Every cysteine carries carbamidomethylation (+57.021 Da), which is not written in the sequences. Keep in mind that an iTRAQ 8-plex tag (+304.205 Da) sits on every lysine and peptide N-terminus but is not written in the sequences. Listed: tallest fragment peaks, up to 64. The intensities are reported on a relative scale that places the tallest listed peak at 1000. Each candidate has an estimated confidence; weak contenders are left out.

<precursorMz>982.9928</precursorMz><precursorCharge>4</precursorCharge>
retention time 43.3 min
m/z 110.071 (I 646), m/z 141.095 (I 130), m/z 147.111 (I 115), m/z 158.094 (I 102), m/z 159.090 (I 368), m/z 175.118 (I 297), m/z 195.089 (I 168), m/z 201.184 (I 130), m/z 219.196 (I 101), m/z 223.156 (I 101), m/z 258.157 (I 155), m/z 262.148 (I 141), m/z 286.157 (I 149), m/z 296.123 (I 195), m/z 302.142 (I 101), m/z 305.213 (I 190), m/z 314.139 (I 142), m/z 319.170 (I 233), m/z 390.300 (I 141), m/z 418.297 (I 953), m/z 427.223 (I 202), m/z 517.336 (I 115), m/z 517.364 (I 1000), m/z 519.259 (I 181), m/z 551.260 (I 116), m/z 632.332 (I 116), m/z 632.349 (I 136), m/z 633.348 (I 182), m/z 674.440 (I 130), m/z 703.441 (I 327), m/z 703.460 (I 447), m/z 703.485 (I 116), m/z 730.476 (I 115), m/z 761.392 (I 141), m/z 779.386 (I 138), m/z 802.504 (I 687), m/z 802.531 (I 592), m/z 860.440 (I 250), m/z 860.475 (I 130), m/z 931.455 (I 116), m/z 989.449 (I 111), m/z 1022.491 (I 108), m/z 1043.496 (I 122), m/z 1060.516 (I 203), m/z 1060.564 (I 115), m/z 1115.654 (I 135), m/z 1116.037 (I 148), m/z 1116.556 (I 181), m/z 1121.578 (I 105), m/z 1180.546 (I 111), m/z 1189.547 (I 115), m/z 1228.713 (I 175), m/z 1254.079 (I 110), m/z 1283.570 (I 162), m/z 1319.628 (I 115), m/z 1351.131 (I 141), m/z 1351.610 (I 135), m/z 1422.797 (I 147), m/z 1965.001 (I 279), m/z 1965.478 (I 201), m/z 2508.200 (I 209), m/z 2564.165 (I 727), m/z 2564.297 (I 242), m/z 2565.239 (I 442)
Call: LVWVPSELHGFEAAALRDEGEEEAEVELAESGR 99%
Precursor mass error: -0.3 ppm | Bond coverage: 18 of 32 | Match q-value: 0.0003 | Protein's organism: Felis catus | Neutral mass: 3927.942 Da
Marked peaks: 110.071 imm. H, 158.094 y_1-NH3, 159.090 imm. W, 175.118 y_1, 195.089 int. HG, 302.142 y_3-NH3, 305.213 tag ion, 319.170 y_3, 390.300 a_1, 418.297 b_1, 517.364 b_2, 519.259 y_5, 632.332 y_6, 703.441 b_3, 761.392 y_7, 802.504 b_4, 860.440 y_8, 1043.496 y_10-NH3, 1060.516 y_10, 1115.654 b_7, 1116.037 y_21^2, 1180.546 y_22^2, 1189.547 y_11, 1228.713 b_8, 1254.079 y_23^2, 1351.131 y_25^2, 1422.797 b_10, 2564.165 y_24

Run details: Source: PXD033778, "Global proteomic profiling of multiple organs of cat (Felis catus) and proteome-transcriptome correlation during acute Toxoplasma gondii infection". The analysed material came from Felis catus. Sample conditions: time: 7 days post-infection. The digesting enzyme was trypsin. These spectra were measured on TripleTOF 5600.